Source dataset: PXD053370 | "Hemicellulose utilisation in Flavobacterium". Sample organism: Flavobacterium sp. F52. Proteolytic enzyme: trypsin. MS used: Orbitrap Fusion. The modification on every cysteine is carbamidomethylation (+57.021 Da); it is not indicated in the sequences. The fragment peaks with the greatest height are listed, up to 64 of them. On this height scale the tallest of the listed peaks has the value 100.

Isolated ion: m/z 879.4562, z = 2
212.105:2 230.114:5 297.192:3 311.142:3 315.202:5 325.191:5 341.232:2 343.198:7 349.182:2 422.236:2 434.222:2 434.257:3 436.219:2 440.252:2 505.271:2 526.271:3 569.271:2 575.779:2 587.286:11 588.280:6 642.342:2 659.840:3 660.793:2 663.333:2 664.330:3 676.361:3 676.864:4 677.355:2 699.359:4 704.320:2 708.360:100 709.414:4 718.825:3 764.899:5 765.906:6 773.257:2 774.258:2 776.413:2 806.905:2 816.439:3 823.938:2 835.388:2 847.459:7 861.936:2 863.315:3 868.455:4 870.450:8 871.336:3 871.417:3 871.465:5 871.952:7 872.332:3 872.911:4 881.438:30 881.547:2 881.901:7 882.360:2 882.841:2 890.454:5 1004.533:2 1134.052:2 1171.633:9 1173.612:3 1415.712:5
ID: AGTLPM(+15.99)PAININDSVTK (99%)
Precursor error: -2.9 ppm
Matched intensity: 61%
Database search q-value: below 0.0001
From protein: Adenosylhomocysteinase (ahcY, A0ABY0L747)
Location: 176-192
Fragment ions: 212.105 [b3-18]; 230.114 [b3]; 315.202 [a4]; 325.191 [b4-18]; 343.198 [b4]; 422.236 [b5-18]; 434.257 [y4]; 440.252 [b5]; 526.271 [internal-PM(+15.99)PAI]; 569.271 [b6-18]; 587.286 [b6]; 659.840 [y12(2+)]; 663.333 [y6]; 676.361 [y13-64(2+)]; 676.864 [y13-64(2+) iso1]; 699.359 [y13-18(2+)]; 708.360 [y13(2+)]; 764.899 [y14(2+)]; 776.413 [y7]; 806.905 [y15-17(2+)]; 847.459 [precursor-64(2+)]; 868.455 [b9]; 870.450 [precursor-18(2+)]; 890.454 [y8]; 1171.633 [y11]; 1415.712 [y13]